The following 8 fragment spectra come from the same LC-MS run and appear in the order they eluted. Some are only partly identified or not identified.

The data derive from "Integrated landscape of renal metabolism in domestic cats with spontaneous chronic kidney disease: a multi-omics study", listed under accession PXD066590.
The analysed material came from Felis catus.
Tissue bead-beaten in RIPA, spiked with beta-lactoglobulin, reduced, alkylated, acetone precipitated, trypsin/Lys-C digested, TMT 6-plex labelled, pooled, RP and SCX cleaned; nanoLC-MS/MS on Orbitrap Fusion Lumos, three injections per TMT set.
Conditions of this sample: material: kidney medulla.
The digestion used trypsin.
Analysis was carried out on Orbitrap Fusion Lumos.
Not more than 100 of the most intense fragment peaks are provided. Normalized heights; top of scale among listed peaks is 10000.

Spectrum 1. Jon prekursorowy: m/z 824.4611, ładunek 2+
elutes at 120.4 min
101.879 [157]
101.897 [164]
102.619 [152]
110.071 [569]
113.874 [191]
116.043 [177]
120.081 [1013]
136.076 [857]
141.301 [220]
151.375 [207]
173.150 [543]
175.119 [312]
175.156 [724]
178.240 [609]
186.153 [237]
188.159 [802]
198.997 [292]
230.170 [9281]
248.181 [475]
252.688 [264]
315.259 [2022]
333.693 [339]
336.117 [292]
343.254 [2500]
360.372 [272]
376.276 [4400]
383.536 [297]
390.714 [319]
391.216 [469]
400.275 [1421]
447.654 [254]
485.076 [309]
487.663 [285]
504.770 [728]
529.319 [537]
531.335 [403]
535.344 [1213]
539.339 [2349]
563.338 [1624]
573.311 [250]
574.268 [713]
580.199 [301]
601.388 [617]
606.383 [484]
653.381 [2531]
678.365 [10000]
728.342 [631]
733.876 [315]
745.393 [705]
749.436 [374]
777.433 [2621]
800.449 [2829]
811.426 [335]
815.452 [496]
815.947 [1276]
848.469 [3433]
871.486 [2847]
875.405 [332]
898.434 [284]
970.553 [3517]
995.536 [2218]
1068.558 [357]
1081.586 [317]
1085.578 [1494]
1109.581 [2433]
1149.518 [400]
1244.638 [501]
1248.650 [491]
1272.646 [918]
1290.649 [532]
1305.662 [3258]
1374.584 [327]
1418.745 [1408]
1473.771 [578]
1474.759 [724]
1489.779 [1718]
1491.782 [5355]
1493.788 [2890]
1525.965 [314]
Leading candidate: [+229.1629]-LGYDVAFNYK[+229.1629]
Posterior probability: 99%
Error: +0.2 ppm
Organism: Felis catus
Order not fixed by the main ion series: none
Labelled peaks: 120.081 -> F immonium, 136.076 -> Y immonium, 230.170 -> whole tag, 315.259 -> a1, 336.117 -> int. GYD, 343.254 -> b1, 376.276 -> y1, 400.275 -> b2, 535.344 -> a3, 539.339 -> y2, 563.338 -> b3, 653.381 -> y3, 678.365 -> b4, 749.436 -> a5, 777.433 -> b5, 800.449 -> y4, 815.452 -> parent-H2O^2+, 815.947 -> parent-NH3^2+, 848.469 -> b6, 871.486 -> y5, 970.553 -> y6, 995.536 -> b7, 1068.558 -> y7-NH3, 1081.586 -> a8, 1085.578 -> y7, 1109.581 -> b8, 1248.650 -> y8, 1272.646 -> b9, 1305.662 -> y9

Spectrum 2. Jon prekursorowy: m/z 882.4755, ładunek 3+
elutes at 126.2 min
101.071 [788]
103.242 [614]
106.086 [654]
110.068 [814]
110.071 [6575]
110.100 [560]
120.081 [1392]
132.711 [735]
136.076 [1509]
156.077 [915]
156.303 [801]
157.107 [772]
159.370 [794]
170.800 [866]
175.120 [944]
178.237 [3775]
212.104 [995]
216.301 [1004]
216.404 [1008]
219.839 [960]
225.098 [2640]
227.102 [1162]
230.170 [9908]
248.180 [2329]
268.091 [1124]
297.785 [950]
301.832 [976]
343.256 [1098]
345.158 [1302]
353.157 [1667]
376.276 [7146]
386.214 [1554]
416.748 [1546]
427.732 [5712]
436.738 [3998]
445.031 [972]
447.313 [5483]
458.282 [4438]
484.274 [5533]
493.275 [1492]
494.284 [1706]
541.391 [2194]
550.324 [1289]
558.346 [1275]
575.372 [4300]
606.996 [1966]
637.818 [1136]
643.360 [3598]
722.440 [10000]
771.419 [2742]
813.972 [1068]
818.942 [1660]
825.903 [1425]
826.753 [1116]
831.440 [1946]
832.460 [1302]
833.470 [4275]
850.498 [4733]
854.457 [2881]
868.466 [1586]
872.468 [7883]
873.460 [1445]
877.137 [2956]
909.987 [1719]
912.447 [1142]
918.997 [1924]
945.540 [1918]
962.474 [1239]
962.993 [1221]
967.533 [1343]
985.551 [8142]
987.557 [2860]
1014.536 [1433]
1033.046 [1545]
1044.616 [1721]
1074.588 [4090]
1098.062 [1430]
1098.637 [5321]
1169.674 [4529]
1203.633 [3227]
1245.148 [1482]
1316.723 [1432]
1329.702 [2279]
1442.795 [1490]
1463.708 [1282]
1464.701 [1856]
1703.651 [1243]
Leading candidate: [+229.1629]-IDGQQTIIAC[+57.0215]IESHQFQAK[+229.1629]
Posterior probability: 99%
Error: -0.1 ppm
Organism: Felis catus
Order not fixed by the main ion series: G3-Q4
Labelled peaks: 101.071 -> Q immonium, 110.071 -> H immonium, 120.081 -> F immonium, 225.098 -> int. SH, 230.170 -> whole tag, 343.256 -> b1, 345.158 -> int. IAC[+57.0215], 353.157 -> int. SHQ, 376.276 -> y1, 447.313 -> y2, 458.282 -> b2, 494.284 -> y6^2+, 558.346 -> y3-NH3, 575.372 -> y3, 643.360 -> b4, 722.440 -> y4, 771.419 -> b5, 833.470 -> y5-NH3, 850.498 -> y5, 854.457 -> b6-H2O, 872.468 -> b6, 967.533 -> b7-H2O, 985.551 -> b7, 987.557 -> y6, 1074.588 -> y7, 1098.637 -> b8, 1169.674 -> b9, 1203.633 -> y8, 1316.723 -> y9, 1329.702 -> b10, 1442.795 -> b11

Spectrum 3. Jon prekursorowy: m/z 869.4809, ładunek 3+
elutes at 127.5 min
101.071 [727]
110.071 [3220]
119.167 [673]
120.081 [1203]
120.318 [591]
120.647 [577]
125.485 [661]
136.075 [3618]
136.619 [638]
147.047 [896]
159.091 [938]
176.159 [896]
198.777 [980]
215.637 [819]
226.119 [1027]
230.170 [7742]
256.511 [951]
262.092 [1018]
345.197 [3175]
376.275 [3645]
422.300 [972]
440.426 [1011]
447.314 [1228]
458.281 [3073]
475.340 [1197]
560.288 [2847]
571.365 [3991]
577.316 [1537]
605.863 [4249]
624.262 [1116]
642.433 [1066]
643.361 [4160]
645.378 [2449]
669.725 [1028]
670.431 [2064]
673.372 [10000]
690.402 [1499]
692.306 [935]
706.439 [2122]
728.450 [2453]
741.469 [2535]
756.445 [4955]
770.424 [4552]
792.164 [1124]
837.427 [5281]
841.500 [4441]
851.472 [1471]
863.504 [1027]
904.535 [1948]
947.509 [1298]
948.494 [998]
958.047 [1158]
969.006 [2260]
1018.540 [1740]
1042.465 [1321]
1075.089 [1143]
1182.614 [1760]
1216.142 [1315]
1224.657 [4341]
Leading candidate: [+229.1629]-DLLVAYYDVDYEK[+229.1629]NAK[+229.1629]
Posterior probability: 98%
Error: -1.5 ppm
Organism: Felis catus
Order not fixed by the main ion series: V9-D10, Y11-N14
Labelled peaks: 136.075 -> Y immonium, 230.170 -> whole tag, 345.197 -> b1, 376.275 -> y1, 447.314 -> y2, 458.281 -> b2, 571.365 -> b3, 605.863 -> y6^2+, 642.433 -> a4, 670.431 -> b4, 741.469 -> b5, 770.424 -> y9^2+, 904.535 -> b6, 969.006 -> y12^2+, 1018.540 -> y13^2+, 1075.089 -> y14^2+, 1182.614 -> b8

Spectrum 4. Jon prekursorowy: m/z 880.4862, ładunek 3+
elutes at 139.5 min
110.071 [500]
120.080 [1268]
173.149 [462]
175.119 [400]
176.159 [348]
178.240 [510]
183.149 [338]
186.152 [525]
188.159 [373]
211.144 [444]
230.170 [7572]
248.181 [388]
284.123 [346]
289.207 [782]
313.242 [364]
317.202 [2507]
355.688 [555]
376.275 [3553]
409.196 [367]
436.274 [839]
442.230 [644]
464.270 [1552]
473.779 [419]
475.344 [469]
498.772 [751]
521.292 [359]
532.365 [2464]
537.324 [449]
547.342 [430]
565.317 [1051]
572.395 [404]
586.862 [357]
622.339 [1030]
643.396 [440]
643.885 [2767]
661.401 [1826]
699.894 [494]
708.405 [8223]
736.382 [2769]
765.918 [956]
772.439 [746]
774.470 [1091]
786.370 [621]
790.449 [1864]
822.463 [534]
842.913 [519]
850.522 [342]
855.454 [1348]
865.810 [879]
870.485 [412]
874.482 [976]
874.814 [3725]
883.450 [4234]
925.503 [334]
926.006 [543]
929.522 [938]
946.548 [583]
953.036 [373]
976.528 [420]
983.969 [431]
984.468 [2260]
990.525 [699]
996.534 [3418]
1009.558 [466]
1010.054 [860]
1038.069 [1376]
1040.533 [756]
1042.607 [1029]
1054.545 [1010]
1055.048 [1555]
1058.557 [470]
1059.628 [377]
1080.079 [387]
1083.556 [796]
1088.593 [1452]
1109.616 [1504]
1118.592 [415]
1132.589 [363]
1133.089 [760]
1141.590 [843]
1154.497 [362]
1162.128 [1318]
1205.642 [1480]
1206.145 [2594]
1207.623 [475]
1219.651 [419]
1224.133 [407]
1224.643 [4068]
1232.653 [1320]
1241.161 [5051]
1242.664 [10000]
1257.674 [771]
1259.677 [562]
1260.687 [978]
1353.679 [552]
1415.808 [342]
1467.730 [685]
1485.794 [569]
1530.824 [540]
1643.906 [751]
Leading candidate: [+229.1629]-SFTGNFIIDENILREEGVK[+229.1629]
Posterior probability: 99%
Error: -0.2 ppm
Organism: Felis catus
Order not fixed by the main ion series: none
Labelled peaks: 120.080 -> F immonium, 230.170 -> whole tag, 289.207 -> a1, 317.202 -> b1, 376.275 -> y1, 436.274 -> a2, 464.270 -> b2, 473.779 -> y6^2+, 475.344 -> y2, 532.365 -> y3, 537.324 -> a3, 565.317 -> b3, 586.862 -> y8^2+, 622.339 -> b4, 643.396 -> y4-H2O, 643.885 -> y9^2+, 661.401 -> y4, 699.894 -> y10-NH3^2+, 708.405 -> y10^2+, 736.382 -> b5, 765.918 -> y11^2+, 772.439 -> y5-H2O, 790.449 -> y5, 822.463 -> y12^2+, 855.454 -> a6, 870.485 -> y13-NH3^2+, 874.482 -> parent-H2O^3+, 874.814 -> parent-NH3^3+, 883.450 -> b6, 925.503 -> b14^2+, 926.006 -> b14^2+ isotope, 929.522 -> y6-NH3, 946.548 -> y6, 996.534 -> b7, 1009.558 -> y15^2+, 1010.054 -> y15^2+ isotope, 1038.069 -> y16^2+, 1042.607 -> y7-NH3, 1054.545 -> b16^2+, 1055.048 -> b16^2+ isotope, 1059.628 -> y7, 1080.079 -> y17-NH3^2+, 1088.593 -> y17^2+, 1109.616 -> b8, 1132.589 -> b18^2+, 1133.089 -> b18^2+ isotope, 1162.128 -> y18^2+, 1207.623 -> b9-NH3, 1224.643 -> b9, 1353.679 -> b10, 1415.808 -> y10, 1467.730 -> b11, 1530.824 -> y11, 1643.906 -> y12

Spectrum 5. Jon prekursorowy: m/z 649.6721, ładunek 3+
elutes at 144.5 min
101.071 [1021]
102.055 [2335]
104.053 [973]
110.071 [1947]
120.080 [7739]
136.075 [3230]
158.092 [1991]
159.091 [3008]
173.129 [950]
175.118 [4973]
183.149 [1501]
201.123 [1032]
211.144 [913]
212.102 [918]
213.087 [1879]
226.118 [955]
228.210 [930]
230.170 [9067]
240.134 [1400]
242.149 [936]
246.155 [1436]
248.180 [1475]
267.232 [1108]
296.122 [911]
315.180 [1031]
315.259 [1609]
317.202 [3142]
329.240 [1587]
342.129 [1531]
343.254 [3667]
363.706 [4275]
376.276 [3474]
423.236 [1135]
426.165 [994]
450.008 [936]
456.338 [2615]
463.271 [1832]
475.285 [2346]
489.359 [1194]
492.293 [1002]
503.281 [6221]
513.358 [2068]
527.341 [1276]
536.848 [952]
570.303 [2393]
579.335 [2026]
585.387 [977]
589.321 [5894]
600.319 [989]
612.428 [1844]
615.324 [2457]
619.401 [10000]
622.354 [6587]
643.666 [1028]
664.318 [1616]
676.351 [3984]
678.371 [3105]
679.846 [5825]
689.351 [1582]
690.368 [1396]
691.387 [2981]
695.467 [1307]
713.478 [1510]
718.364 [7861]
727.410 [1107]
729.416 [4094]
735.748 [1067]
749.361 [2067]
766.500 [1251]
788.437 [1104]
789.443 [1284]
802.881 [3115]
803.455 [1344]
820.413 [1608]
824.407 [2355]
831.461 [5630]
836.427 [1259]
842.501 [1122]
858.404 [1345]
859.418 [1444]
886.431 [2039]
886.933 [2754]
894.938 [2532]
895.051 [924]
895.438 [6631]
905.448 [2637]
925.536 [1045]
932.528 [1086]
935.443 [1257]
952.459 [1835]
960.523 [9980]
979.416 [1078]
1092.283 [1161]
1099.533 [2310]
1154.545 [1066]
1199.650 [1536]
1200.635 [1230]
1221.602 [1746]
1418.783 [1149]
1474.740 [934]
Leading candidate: [+229.1629]-IMDELFQDRFFTR
Posterior probability: 99%
Error: +1.1 ppm
Organism: Felis catus
Order not fixed by the main ion series: M2-D3, L5-D8
Labelled peaks: 101.071 -> Q immonium, 102.055 -> E immonium, 104.053 -> M immonium, 120.080 -> F immonium, 158.092 -> y1-NH3, 175.118 -> y1, 230.170 -> whole tag, 315.259 -> a1, 343.254 -> b1, 363.706 -> y5^2+, 423.236 -> y3, 570.303 -> y4, 589.321 -> b3, 615.324 -> y9^2+, 643.666 -> parent-H2O^3+, 679.846 -> y10^2+, 689.351 -> b9^2+, 690.368 -> a4, 718.364 -> b4, 802.881 -> y12^2+, 824.407 -> y6-NH3, 836.427 -> b11^2+, 952.459 -> y7-NH3, 1099.533 -> y8-NH3, 1221.602 -> b8
Likely interfering peptide: [+229.1629]-VALVTASTDGIGFAIAGR/3 at m/z 650.04, with 513.358 -> b3, 612.428 -> b4, 691.387 -> y7, 713.478 -> b5

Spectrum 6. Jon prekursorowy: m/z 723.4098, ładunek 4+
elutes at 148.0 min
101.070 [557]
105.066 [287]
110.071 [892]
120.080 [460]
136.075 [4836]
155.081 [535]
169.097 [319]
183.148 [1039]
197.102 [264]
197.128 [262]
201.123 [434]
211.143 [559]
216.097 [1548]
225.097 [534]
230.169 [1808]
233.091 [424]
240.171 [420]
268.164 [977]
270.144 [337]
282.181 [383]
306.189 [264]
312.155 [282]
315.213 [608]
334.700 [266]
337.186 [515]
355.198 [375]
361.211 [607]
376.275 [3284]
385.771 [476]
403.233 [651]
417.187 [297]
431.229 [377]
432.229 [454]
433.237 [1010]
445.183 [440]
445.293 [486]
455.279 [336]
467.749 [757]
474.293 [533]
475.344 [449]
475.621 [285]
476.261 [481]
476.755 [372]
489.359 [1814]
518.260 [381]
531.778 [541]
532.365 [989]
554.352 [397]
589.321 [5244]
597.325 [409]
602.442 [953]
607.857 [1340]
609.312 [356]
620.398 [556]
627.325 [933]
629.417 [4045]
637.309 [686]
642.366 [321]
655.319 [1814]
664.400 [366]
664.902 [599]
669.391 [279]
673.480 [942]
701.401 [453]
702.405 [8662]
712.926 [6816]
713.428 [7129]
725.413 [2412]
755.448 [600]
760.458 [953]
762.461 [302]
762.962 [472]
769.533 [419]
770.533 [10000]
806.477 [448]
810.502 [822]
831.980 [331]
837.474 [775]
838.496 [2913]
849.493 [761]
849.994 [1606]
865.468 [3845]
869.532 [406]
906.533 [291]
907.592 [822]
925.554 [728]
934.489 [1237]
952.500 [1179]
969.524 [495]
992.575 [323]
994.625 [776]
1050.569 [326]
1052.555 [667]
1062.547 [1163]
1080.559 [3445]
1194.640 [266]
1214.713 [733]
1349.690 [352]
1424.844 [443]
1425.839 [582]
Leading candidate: [+229.1629]-MLDLYSQISSVPIGYSHPALLK[+229.1629]
Posterior probability: 99%
Error: +0.7 ppm
Organism: Felis catus
Order not fixed by the main ion series: G14-Y15
Labelled peaks: 101.070 -> Q immonium, 110.071 -> H immonium, 136.075 -> Y immonium, 169.097 -> int. PA, 183.148 -> int. PI-CO, 197.102 -> int. SH-CO, 197.128 -> int. VP, 201.123 -> int. IS, 211.143 -> int. PI, 216.097 -> int. SQ, 225.097 -> int. SH, 230.169 -> whole tag, 268.164 -> int. PIG, 282.181 -> int. PAL, 361.211 -> b1, 376.275 -> y1, 385.771 -> y5^2+, 431.229 -> int. PIGY, 445.183 -> int. GYSH, 474.293 -> b2, 475.621 -> y11^3+, 489.359 -> y2, 518.260 -> int. PIGYS, 589.321 -> b3, 602.442 -> y3, 607.857 -> y9^2+, 655.319 -> int. PIGYSH, 664.400 -> y10^2+, 673.480 -> y4, 702.405 -> b4, 712.926 -> y11^2+, 713.428 -> y11^2+ isotope, 762.461 -> y12^2+, 762.962 -> y12^2+ isotope, 770.533 -> y5, 837.474 -> a5, 849.493 -> y14^2+, 865.468 -> b5, 907.592 -> y6, 934.489 -> b6-H2O, 952.500 -> b6, 994.625 -> y7, 1062.547 -> b7-H2O, 1080.559 -> b7, 1214.713 -> y9, 1349.690 -> b10-H2O, 1424.844 -> y11, 1425.839 -> y11 isotope

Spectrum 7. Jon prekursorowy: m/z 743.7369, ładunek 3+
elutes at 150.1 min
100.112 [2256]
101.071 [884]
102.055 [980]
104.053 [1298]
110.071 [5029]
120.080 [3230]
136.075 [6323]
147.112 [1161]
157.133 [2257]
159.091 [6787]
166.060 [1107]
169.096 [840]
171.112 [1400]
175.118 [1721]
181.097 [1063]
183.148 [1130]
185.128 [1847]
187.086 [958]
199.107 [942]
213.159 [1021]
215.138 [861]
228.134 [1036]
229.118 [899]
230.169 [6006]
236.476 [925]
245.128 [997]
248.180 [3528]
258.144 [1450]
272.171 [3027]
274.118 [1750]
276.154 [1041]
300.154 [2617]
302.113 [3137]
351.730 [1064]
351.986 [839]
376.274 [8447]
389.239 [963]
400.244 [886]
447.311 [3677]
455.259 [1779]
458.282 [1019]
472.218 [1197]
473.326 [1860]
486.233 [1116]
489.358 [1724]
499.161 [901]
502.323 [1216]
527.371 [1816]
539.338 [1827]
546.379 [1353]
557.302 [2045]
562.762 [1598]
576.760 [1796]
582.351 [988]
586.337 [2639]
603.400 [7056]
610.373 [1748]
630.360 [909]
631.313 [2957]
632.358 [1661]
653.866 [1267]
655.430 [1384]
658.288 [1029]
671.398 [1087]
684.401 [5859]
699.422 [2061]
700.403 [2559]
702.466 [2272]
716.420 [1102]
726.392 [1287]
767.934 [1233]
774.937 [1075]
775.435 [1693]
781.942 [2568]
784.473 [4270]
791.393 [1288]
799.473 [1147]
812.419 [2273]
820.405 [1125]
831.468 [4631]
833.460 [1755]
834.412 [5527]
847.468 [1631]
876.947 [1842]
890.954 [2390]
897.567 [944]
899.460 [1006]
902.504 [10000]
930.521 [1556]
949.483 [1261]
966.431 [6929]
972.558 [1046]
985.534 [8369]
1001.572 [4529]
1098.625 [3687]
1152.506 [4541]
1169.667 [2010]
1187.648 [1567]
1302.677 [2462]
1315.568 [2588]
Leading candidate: [+229.1629]-FSNTGDDWYVLVGVAK[+229.1629]
Posterior probability: 99%
Error: +0.2 ppm
Organism: Felis catus
Order not fixed by the main ion series: F1-D7, V10-L11
Labelled peaks: 120.080 -> F immonium, 136.075 -> Y immonium, 159.091 -> W immonium, 228.134 -> int. GVA, 230.169 -> whole tag, 376.274 -> y1, 447.311 -> y2, 539.338 -> y8^2+, 546.379 -> y3, 603.400 -> y4, 702.466 -> y5, 966.431 -> b7, 1152.506 -> b8, 1315.568 -> b9

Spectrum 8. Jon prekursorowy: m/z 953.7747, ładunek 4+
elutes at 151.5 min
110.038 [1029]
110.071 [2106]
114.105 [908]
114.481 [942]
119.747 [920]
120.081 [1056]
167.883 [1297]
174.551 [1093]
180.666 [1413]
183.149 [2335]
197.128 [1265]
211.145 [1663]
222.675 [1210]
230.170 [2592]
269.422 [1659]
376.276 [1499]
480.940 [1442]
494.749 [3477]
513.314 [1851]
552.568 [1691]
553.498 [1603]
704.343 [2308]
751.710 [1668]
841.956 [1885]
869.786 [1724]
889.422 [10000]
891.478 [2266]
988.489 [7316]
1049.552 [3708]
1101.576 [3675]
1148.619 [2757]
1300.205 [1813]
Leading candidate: [+229.1629]-NTDGSGQVIIPIATSPTISEVQLLVSAGSPHPAIGR
Posterior probability: 60%
Labelled peaks: 110.071 -> H immonium, 183.149 -> int. IP-CO, 211.145 -> int. IP, 230.170 -> whole tag, 513.314 -> y5, 704.343 -> b5, 889.422 -> b7, 891.478 -> y9, 988.489 -> b8, 1049.552 -> y11, 1101.576 -> b9, 1148.619 -> y12